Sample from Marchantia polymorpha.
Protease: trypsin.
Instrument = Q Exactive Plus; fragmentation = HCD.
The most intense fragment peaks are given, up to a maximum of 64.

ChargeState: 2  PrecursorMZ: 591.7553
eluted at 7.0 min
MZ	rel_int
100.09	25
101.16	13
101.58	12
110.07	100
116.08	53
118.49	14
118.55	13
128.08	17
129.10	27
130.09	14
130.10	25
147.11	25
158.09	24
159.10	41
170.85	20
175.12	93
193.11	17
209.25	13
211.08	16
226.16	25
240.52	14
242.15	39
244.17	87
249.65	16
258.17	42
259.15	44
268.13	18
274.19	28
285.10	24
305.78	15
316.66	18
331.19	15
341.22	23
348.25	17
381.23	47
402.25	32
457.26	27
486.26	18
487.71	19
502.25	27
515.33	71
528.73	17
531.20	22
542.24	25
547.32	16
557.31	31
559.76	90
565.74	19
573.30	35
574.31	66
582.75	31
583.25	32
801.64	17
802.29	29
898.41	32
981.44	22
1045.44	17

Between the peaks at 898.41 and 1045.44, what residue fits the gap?
The spacing of 147.03 matches methionine (M) with oxidation, whose residue mass is 147.04.

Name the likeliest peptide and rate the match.
  HM[Oxidation]EEC[Carbamidomethyl]VPHK, probable

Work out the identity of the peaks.
110.07 immonium H; 129.10 y1-H2O; 130.09 y1-NH3; 147.11 y1; 285.10 b2; 381.23 y3; 559.76 prec-CH4SO(2+); 582.75 prec-H2O(2+); 583.25 prec-H2O(2+) M+1; 802.29 b6; 898.41 y7; 981.44 y8-CH4SO; 1045.44 y8

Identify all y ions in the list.
y1, y3, y7 and y8.

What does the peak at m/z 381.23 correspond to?
The annotation at m/z 381.23 is y3, which stands for the last 3 residues (PHK), charge 1+.

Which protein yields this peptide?
Phospholipase A1 (AXG93_223s1230, A0A176W5H7), residues 117 to 125.